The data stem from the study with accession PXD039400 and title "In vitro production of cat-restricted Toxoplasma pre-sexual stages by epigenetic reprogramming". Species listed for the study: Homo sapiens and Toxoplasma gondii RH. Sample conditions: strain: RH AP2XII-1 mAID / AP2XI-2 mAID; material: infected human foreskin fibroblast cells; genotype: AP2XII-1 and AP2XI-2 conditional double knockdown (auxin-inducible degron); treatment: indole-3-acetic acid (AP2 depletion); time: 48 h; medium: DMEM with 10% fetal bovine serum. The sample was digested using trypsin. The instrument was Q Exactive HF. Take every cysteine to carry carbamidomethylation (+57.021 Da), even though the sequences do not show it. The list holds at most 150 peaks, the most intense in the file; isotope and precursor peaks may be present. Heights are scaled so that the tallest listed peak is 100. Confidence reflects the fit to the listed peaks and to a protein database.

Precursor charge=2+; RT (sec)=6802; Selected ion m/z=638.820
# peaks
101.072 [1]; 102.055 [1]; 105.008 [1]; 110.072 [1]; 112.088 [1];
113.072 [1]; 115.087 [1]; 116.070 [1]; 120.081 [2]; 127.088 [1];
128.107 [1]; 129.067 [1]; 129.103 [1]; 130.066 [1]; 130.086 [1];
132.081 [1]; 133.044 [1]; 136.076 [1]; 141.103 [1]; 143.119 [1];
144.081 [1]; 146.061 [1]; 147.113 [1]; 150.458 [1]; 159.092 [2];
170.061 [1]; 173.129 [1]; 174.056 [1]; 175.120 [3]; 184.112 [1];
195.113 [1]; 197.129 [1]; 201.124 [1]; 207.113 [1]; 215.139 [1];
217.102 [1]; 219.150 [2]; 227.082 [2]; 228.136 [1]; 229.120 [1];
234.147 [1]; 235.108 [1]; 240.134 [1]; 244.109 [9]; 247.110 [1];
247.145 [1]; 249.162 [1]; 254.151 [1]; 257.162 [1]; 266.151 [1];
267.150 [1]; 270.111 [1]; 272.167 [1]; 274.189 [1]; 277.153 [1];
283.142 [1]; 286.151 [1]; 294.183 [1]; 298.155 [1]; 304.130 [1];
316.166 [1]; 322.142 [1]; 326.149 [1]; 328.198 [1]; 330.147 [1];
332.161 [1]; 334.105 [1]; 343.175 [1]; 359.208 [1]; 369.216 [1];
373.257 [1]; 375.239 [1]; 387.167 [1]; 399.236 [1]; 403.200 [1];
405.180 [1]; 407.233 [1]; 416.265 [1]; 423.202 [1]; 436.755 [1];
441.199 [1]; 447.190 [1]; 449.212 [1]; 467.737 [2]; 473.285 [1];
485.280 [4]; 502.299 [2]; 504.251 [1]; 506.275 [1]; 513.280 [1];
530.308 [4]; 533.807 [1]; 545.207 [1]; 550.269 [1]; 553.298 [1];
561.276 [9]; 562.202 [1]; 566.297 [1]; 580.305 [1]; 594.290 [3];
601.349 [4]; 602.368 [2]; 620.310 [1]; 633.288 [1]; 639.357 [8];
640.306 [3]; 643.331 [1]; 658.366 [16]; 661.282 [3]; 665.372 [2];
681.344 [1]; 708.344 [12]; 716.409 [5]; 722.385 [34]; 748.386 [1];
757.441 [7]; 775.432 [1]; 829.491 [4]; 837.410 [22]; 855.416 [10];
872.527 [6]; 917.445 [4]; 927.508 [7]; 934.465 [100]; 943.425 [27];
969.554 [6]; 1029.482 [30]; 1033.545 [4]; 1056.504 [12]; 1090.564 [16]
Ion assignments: 175.120 y1; 274.189 y2; 373.257 y3; 502.299 y4; 722.385 y6; 837.410 y7; 934.465 y8; 467.737 y8^2; 1033.545 y9; 1090.564 y10; 244.109 b2; 343.175 b3; 257.162 y2-NH3; 917.445 y8-NH3; 197.129 VP internal; 201.124 EV-CO internal; 229.120 EV internal; 254.151 GVP internal; 270.111 PDG internal; 661.282 PDGYEV internal; 102.055 imm. E; 112.088 imm. R-NH3; 136.076 imm. Y; 159.092 imm. W
Matches:
* WGVPDGYEVVR (almost certain)
Modified residues: none | Molecular formula: C59H85N15O17 | Calculated mass: 1275.6248 Da | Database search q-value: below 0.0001 | Source protein: non-specific serine/threonine protein kinase (BN1205_049920, B9QP11) | Species: Toxoplasma gondii | Neutral mass: 1275.625 Da